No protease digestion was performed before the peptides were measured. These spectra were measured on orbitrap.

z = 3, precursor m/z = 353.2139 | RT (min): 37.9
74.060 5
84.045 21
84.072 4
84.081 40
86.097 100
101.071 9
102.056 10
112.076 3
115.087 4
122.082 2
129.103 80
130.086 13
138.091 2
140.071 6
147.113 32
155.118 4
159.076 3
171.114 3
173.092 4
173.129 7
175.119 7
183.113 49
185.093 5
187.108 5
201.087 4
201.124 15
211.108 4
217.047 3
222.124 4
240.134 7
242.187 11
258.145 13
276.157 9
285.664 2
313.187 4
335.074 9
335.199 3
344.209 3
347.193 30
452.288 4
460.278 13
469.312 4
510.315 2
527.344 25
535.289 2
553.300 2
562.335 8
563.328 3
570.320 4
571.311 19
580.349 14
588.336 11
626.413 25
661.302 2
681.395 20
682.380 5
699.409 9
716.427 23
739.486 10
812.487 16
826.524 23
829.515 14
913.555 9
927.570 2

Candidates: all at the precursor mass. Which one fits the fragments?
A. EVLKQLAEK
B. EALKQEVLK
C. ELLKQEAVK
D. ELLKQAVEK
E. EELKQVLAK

A. Matched b and y ion counts: 8 for A, 5 for B, 2 for C, 3 for D and 2 for E.

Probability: 99%
Fragment assignments: y1^2 (74.06) | imm. E-H2O (84.05) | imm. K-NH3 (84.08) | imm. L/I (86.10) | imm. Q (101.07) | a1 (102.06) | y1-H2O (129.10) | y1-NH3 (130.09) | y1 (147.11) | int. AE-CO (173.09) | int. AE (201.09) | a2 (201.12) | b2-H2O (211.11) | int. LK (242.19) | y2-H2O (258.15) | y2 (276.16) | y5-H2O^2 (285.66) | int. QLA (313.19) | y3 (347.19) | b4-H2O (452.29) | y4 (460.28) | int. VLKQ (469.31) | y5-H2O (570.32) | y5-NH3 (571.31) | b5-H2O (580.35) | y5 (588.34) | y6-NH3 (699.41) | y6 (716.43) | y7-NH3 (812.49) | y7 (829.52)